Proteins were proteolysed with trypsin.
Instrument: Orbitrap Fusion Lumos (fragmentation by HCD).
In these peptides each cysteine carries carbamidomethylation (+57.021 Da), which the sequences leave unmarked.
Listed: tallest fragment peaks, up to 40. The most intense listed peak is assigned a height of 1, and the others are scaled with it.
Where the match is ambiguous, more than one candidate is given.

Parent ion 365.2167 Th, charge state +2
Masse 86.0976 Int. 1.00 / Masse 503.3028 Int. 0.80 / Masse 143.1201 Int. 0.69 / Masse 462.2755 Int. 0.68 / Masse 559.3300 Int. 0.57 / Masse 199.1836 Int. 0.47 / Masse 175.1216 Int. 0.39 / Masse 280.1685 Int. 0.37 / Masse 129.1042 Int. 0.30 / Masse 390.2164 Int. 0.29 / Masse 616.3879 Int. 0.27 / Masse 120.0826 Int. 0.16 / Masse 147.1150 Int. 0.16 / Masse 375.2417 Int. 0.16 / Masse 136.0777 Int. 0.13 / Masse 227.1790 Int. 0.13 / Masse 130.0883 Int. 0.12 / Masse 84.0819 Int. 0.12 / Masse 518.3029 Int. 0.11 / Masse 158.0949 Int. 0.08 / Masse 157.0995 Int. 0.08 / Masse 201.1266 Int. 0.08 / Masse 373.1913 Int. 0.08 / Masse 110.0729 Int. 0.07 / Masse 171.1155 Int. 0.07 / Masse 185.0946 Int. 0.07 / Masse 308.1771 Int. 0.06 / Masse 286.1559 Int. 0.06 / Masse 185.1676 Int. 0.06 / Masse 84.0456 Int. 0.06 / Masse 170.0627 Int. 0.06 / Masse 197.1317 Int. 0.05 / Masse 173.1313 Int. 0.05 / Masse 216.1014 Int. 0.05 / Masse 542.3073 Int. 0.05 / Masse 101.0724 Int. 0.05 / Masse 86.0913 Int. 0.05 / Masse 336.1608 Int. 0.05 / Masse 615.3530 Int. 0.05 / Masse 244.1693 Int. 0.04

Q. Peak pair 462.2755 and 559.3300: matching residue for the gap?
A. A difference of 97.0545 is observed; it matches proline (P), residue mass 97.0528.

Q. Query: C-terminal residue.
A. R, arginine.

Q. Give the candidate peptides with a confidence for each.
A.
#1 GIPSSLR	fairly high

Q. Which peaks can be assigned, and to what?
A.
| m/z | ion |
|---|---|
| 86.0976 | imm. L/I |
| 143.1201 | a2 |
| 157.0995 | internal-PS-CO |
| 158.0949 | y1-NH3 |
| 171.1155 | b2 |
| 173.1313 | internal-SL-CO |
| 175.1216 | y1 |
| 185.0946 | internal-PS |
| 201.1266 | internal-SL |
| 280.1685 | y5++ |
| 375.2417 | y3 |
| 462.2755 | y4 |
| 542.3073 | y5-NH3 |
| 559.3300 | y5 |

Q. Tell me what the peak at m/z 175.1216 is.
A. m/z 175.1216 represents y1, namely the last residue (R), charge 1+.

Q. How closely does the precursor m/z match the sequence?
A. Theoretical m/z 365.2163; mass error +1.0 ppm.

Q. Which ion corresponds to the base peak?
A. For m/z 86.0976, the assignment is imm. L/I: the immonium ion of leucine or isoleucine.